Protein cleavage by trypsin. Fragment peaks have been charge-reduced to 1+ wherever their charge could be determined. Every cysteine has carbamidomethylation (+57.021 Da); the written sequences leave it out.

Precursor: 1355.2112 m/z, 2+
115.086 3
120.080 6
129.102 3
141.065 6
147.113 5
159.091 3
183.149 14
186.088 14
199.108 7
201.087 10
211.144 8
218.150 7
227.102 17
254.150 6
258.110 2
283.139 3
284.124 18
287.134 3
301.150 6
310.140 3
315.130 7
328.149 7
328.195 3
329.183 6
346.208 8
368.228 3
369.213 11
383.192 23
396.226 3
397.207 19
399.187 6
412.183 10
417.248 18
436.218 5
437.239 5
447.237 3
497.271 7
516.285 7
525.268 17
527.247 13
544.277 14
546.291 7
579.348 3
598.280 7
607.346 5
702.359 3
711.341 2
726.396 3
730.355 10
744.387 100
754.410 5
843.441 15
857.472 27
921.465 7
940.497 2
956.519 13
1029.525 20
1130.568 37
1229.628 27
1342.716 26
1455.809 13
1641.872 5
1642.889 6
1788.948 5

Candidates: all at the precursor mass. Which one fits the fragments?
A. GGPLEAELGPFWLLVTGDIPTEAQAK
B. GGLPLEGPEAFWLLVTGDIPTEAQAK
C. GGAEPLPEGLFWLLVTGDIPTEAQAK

C. Matches among the b and y ions: 16 for A, 15 for B and 19 for C.

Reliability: 99%
Marked peaks: 744.387 [y(7)] | 1130.568 [y(11)] | 857.472 [y(8)] | 1229.628 [y(12)] | 1342.716 [y(13)] | 383.192 [internal GDIP] | 1029.525 [y(10)] | 397.207 [internal LPEG] | 417.248 [y(4)] | 284.124 [internal PEG] | 227.102 [internal EP] | 525.268 [b(6)] | 183.149 [internal PL-CO] | 186.088 [b(3)] | 544.277 [internal PEGLF] | 1455.809 [y(14)] | 527.247 [internal PTEAQ] | 730.355 [internal PEGLFW] | 412.183 [b(5)] | 201.087 [internal AE] | 346.208 [y(3)] | 211.144 [internal PL] | 315.130 [b(4)] | 598.280 [internal PTEAQA] | 921.465 [b(10)] | 546.291 [y(5)] | 328.149 [internal PTE] | 497.271 [a(6)] | 218.150 [y(2)] | 199.108 [internal PT] | 1642.889 [y(15) iso1] | 399.187 [internal PTEA] | 120.080 [imm. F] | 329.183 [y(3)-NH3] | 1641.872 [y(15)] | 1788.948 [y(16)] | 607.346 [internal PLPEGL] | 437.239 [internal EPLP] | 147.113 [y(1)] | 310.140 [internal PTE-H2O] | 129.102 [y(1)-H2O] | 287.134 [a(4)] | 447.237 [internal LFW] | 159.091 [imm. W] | 328.195 [y(3)-H2O] | 258.110 [internal GAE]